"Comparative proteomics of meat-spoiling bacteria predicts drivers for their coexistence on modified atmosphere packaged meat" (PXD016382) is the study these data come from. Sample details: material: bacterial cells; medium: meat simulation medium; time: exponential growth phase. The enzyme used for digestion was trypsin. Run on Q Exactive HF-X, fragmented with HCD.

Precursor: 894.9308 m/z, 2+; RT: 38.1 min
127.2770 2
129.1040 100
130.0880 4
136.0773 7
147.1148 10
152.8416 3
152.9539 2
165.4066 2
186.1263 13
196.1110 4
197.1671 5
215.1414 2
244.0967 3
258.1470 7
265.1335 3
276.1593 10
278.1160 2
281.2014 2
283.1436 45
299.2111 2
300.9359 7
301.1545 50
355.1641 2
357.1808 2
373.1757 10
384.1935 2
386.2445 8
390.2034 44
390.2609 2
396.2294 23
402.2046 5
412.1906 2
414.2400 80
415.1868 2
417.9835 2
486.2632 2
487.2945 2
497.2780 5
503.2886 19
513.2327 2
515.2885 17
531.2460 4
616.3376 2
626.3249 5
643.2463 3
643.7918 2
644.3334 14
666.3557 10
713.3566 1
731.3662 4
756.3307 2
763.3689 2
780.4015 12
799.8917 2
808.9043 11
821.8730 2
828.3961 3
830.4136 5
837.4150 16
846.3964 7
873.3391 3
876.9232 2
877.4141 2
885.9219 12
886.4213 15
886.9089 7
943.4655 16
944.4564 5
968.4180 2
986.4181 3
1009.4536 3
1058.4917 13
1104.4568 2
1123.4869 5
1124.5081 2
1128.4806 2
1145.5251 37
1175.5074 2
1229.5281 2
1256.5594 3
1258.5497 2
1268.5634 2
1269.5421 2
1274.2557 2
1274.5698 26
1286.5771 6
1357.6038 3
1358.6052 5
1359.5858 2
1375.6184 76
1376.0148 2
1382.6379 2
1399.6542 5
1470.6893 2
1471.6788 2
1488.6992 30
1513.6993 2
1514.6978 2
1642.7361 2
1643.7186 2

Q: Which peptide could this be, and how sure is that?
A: DGKITESDYNYINEK
How sure: high, 99%

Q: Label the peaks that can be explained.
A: y1-H2O 129.1040; y1-NH3 130.0880; Imm-Y 136.0773; y1 147.1148; GK internal 186.1263; IT internal 215.1414; NE internal 244.0967; y2-H2O 258.1470; y2 276.1593; YN internal 278.1160; b3-H2O 283.1436; GKI internal 299.2111; b3 301.1545; b7-H2O^2 357.1808; y3-NH3 373.1757; a4 386.2445; y3 390.2034; b4-H2O 396.2294; b4 414.2400; b8-NH3^2 415.1868; y4-NH3 486.2632; a5 487.2945; b5-H2O 497.2780; y4 503.2886; b5 515.2885; a6 616.3376; b6-H2O 626.3249; b11^2 643.7918; b6 644.3334; y5 666.3557; b7-H2O 713.3566; b7 731.3662; y6-NH3 763.3689; y6 780.4015; y13-H2O^2 799.8917; y13^2 808.9043; b14^2 821.8730; y14^2 837.4150; b8 846.3964; precursor-H2O^2 885.9219; precursor-NH3^2 886.4213; y7 943.4655; b9 1009.4536; y8 1058.4917; y9 1145.5251; y10-H2O 1256.5594; b11-H2O 1268.5634; b11-NH3 1269.5421; y10 1274.5698; b11 1286.5771; y11-H2O 1357.6038; y11-H2O iso1 1358.6052; y11 1375.6184; b12-NH3 1382.6379; b12 1399.6542; y12-H2O 1470.6893; y12-NH3 1471.6788; y12 1488.6992; b13 1513.6993; b13 iso1 1514.6978; b14 1642.7361

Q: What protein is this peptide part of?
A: Extracellular electron transfer flavoprotein PplA (pplA, A0AAW9K6Z1, Carnobacterium maltaromaticum), residues 91 to 105.

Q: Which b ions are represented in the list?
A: b3, b4, b5, b6, b7, b8, b9, b11, b12, b13 and b14.

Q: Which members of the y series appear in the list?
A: y1, y2, y3, y4, y5, y6, y7, y8, y9, y10, y11, y12, y13 and y14.